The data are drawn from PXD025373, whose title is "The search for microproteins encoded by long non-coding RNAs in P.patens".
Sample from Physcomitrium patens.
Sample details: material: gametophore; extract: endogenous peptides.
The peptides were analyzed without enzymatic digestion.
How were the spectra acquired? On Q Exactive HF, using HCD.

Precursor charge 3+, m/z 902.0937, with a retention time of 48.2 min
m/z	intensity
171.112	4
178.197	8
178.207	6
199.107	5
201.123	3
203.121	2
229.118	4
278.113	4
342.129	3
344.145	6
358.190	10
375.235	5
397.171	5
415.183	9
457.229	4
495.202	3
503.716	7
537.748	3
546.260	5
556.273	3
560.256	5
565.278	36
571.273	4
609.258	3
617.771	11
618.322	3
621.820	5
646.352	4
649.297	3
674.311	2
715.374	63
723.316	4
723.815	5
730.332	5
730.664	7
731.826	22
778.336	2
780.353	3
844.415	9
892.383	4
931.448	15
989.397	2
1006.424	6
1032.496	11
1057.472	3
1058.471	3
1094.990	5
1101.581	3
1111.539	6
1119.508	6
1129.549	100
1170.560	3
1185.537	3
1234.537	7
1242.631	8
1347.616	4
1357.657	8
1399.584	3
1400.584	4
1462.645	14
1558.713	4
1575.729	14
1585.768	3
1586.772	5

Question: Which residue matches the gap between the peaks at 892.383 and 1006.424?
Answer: The two peaks differ by 114.041; this matches asparagine (N), residue mass 114.043.

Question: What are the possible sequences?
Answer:
- YNQKDENNIDLDLPTSEPGADRIS, confident

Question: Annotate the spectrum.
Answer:
- 171.112: int PT-CO
- 199.107: int PT
- 201.123: y2-H2O
- 229.118: int ID
- 278.113: b2
- 344.145: int DLD
- 358.190: y7++
- 375.235: y3
- 415.183: int PTSE
- 457.229: int IDLD
- 495.202: b8-NH3++
- 503.716: b8++
- 556.273: y11-H2O++
- 560.256: b9++
- 565.278: y11++
- 609.258: b10-NH3++
- 617.771: b10++
- 618.322: y6
- 621.820: y12++
- 649.297: b5
- 674.311: b11++
- 715.374: y7
- 723.316: b12-NH3++
- 723.815: b12-NH3++ 13C
- 731.826: b12++
- 778.336: b6
- 844.415: y8
- 892.383: b7
- 931.448: y9
- 989.397: b8-NH3
- 1006.424: b8
- 1032.496: y10
- 1111.539: y11-H2O
- 1119.508: b9
- 1129.549: y11
- 1234.537: b10
- 1242.631: y12
- 1347.616: b11
- 1357.657: y13
- 1462.645: b12
- 1558.713: b13-NH3
- 1575.729: b13
- 1585.768: y15
- 1586.772: y15 13C

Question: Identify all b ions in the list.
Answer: b2, b5, b6, b7, b8, b9, b10, b11, b12 and b13.

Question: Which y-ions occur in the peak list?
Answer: y3, y6, y7, y8, y9, y10, y11, y12, y13 and y15.